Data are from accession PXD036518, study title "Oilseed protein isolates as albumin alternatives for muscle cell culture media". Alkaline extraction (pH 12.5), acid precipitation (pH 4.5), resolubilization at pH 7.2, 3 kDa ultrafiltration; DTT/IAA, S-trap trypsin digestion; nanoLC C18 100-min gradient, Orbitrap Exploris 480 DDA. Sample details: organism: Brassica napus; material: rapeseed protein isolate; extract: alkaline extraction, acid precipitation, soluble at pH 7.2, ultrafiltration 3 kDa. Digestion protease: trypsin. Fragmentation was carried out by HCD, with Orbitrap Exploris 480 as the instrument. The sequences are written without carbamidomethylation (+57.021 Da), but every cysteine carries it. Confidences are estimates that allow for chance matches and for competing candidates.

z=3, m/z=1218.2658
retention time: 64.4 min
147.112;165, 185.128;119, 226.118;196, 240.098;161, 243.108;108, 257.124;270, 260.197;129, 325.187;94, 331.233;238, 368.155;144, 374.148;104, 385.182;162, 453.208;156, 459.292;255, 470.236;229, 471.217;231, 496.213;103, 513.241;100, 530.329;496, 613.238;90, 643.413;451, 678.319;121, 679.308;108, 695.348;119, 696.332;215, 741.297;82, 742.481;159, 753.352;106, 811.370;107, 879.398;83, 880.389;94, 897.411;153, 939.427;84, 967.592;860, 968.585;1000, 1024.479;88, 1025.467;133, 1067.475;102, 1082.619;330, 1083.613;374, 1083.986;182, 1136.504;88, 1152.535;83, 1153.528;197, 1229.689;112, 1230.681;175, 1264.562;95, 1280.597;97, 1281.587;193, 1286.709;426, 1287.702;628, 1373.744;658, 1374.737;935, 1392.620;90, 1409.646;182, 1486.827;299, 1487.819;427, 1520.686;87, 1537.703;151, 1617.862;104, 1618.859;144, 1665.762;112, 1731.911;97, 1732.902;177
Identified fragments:
| m/z | ion |
|---|---|
| 147.112 | y1 |
| 185.128 | b2 |
| 226.118 | internal PQ |
| 243.108 | internal QN |
| 257.124 | internal QQ |
| 260.197 | y2 |
| 325.187 | internal PQV |
| 331.233 | y3 |
| 374.148 | internal QNM |
| 385.182 | internal QQQ |
| 453.208 | b5-17 |
| 459.292 | y4 |
| 470.236 | b5 |
| 513.241 | internal QQQQ |
| 530.329 | y5 |
| 643.413 | y6 |
| 678.319 | b7-18 |
| 679.308 | b7-17 |
| 696.332 | b7 |
| 742.481 | y7 |
| 753.352 | b8 |
| 879.398 | b10-18 |
| 897.411 | b10 |
| 967.592 | y9 |
| 1025.467 | b11 |
| 1082.619 | y10 |
| 1083.613 | y10 13C |
| 1136.504 | b12-17 |
| 1153.528 | b12 |
| 1229.689 | y11 |
| 1264.562 | b13-17 |
| 1281.587 | b13 |
| 1286.709 | y12 |
| 1287.702 | y12 13C |
| 1373.744 | y13 |
| 1374.737 | y13 13C |
| 1392.620 | b14-17 |
| 1409.646 | b14 |
| 1486.827 | y14 |
| 1487.819 | y14 13C |
| 1520.686 | b15-17 |
| 1537.703 | b15 |
| 1617.862 | y15 |
| 1618.859 | y15 13C |
| 1665.762 | b16 |
| 1731.911 | y16 |
| 1732.902 | y16 13C |
Match: LAGNNPQ(+0.98)GGSQQQQQQQQNMLSGFDPQVLAQALK - low; or LAGN(+0.98)NPQGGSQQQQQQQQNMLSGFDPQVLAQALK - very low; or LAGNN(+0.98)PQGGSQQQQQQQQNMLSGFDPQVLAQALK - very low